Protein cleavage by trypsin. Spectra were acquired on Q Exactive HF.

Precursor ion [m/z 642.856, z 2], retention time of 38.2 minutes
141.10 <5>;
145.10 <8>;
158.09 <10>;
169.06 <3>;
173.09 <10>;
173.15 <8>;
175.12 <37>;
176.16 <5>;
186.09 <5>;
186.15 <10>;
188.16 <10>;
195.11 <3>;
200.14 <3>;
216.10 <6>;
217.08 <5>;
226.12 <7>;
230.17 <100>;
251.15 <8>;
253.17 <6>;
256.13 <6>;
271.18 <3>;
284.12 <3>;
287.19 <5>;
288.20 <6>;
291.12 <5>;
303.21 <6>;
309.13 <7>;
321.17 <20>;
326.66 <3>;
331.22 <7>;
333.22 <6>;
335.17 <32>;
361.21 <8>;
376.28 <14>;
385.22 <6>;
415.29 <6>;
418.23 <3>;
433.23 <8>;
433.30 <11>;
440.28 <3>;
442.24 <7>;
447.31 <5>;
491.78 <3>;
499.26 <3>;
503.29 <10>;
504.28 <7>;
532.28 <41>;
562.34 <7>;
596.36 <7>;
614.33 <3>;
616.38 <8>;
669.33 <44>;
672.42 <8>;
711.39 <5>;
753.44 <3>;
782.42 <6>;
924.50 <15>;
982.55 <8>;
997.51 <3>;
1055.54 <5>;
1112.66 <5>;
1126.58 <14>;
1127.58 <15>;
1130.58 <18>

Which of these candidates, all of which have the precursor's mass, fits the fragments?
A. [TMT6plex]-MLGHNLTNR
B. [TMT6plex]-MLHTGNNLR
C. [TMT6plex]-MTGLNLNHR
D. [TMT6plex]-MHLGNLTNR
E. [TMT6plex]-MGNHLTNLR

Option E, [TMT6plex]-MGNHLTNLR.

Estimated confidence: 0.99
Fragment annotation:
tag ion	230.17
b4	669.33
b3	532.28
y1	175.12
b4++	335.17
y8	924.50
y4	503.29
y1-NH3	158.09
int. HL	251.15
b6-H2O++	433.23
y5	616.38
b1	361.21
a3	504.28
b6++	442.24
int. GNH	309.13
y2	288.20
y3-NH3	385.22
int. TN	216.10
a1	333.22
b5	782.42
b7	997.51
b2	418.23
y6	753.44
b7++	499.26
y2-NH3	271.18
b4-NH3++	326.66